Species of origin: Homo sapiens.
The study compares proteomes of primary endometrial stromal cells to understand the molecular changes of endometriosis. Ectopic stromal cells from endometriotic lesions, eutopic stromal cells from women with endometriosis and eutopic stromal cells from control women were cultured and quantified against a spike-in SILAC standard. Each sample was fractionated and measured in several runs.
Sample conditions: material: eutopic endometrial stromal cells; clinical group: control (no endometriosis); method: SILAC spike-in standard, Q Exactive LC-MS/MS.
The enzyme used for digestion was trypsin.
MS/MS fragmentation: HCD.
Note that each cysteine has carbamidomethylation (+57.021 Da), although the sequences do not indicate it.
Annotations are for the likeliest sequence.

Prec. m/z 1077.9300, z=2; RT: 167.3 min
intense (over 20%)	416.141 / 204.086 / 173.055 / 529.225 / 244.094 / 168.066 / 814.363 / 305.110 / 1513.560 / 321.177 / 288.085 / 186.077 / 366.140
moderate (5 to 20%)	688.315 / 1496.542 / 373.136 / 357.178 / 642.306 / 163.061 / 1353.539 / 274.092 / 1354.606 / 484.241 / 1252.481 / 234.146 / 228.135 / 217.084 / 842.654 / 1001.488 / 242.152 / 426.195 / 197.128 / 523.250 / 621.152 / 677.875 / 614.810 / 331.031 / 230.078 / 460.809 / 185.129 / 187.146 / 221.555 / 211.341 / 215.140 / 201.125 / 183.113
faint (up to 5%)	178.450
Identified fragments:
234.146,y2
321.177,y3
484.241,y4
814.363,y7
1252.481,y10
1353.539,y11
1513.560,y12
173.055,b1
288.085,b2
416.141,b3
529.225,b4
642.306,b5
1496.542,y12-NH3
217.084,internal TD
242.152,internal QL
244.094,internal DQ
357.178,internal DQL
Candidates, best first:
* [Carbamyl]-EDQLLCTDCYSNEYSSK, probability 0.99
Molecular formula: C87H131N23O37S2
Matched intensity: 57%
Cleavages seen: 11 of 16
Protein: Four and a half LIM domains protein 2 (FHL2, Q14192)
Species: Homo sapiens
Neutral mass: 2153.845 Da
Order not fixed by the main ion series: D8-Y10, S11-E13, S16-K17